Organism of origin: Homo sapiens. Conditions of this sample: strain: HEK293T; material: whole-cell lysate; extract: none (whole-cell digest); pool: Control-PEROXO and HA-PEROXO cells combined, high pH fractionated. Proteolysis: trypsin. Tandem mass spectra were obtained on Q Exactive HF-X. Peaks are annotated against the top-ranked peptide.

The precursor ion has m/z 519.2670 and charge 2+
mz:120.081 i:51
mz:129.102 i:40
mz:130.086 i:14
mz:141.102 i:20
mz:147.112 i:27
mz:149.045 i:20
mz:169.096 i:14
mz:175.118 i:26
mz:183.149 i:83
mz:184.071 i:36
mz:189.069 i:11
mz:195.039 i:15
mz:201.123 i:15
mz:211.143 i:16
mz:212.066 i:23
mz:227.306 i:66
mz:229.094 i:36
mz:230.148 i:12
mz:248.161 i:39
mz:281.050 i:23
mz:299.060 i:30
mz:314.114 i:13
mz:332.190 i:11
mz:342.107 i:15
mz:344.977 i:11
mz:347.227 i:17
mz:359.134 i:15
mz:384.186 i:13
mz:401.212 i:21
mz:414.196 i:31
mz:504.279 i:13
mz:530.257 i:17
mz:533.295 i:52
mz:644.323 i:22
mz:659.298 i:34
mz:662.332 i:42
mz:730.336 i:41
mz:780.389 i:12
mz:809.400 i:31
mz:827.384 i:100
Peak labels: 175.12: y1 +R, 401.21: y3 +PE, 530.26: y4 +E, 659.30: y5 +E, 730.34: y6 +A, 827.38: y7 +P, 414.20: y7 2+, 211.14: b2 +PL, 384.19: y3-NH3, 183.15: a2
Leading candidate: PLPAEEPER (99%)
Precursor mass error: +0.5 ppm; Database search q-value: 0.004; Residues whose order the peaks leave open: P1-L2, P7-E8